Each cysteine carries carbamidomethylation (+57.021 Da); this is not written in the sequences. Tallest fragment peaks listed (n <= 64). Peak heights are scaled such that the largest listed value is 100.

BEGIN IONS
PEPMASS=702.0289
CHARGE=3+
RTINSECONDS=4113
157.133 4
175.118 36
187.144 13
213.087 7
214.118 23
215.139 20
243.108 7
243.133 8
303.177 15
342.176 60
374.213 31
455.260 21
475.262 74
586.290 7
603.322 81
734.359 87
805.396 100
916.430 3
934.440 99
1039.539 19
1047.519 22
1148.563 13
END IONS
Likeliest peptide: VNQIGTLTETLEAMQTAQR
ID confidence: confident, 99%
Modified residues: none; Calculated monoisotopic mass: 2103.0630 Da; Precursor mass error: +0.9 ppm; Intensity explained: 98%; Cleavages seen: 13 of 18; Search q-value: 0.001; Observed mass: 2103.065 Da; Order taken from the database: V1-N2, G5-E9
Peaks accounted for: 175.12 y1; 187.14 internal-TL-CO; 214.12 b2; 215.14 internal-TL; 243.11 internal-NQ; 243.13 internal-LE; 303.18 y2; 342.18 b3; 374.21 y3; 455.26 b4; 475.26 y4; 586.29 y5-NH3; 603.32 y5; 734.36 y6; 805.40 y7; 916.43 y8-H2O; 934.44 y8; 1039.54 b10-H2O; 1047.52 y9; 1148.56 y10

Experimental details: Digest: trypsin. Run on Q Exactive HF.